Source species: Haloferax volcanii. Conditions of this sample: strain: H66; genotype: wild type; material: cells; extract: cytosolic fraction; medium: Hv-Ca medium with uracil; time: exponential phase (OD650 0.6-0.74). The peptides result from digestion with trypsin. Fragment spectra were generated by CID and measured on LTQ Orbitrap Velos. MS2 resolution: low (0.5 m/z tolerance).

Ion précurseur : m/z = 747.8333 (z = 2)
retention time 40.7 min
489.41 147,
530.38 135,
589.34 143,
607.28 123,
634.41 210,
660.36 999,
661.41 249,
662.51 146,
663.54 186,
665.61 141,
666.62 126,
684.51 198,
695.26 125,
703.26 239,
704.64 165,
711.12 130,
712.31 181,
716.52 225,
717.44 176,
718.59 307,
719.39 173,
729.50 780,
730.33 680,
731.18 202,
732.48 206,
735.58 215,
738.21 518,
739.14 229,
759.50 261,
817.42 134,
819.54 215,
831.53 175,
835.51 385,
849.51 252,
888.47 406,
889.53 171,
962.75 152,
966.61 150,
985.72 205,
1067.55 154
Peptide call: SYDQIEVPDDGEK
Assignment confidence: high, 90%
Modified residues: none; Molecular formula: C63H95N15O27; Theoretical neutral mass: 1493.6522 Da; Precursor error: -0.1 ppm; Matched intensity: 30%; Cleavages seen: 4 of 12; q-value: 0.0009; From protein: Isocitrate dehydrogenase [NADP] (icd, D4GU92); Location: 2-14; Neutral mass: 1493.652 Da
Peak assignments: b5-H2O (589.34); b5 (607.28); y6 (660.36); y6 M+1 (661.41); y12^2 (704.64); y7 (759.50); b7-H2O (817.42); b7 (835.51); y8 (888.47); y8 M+1 (889.53)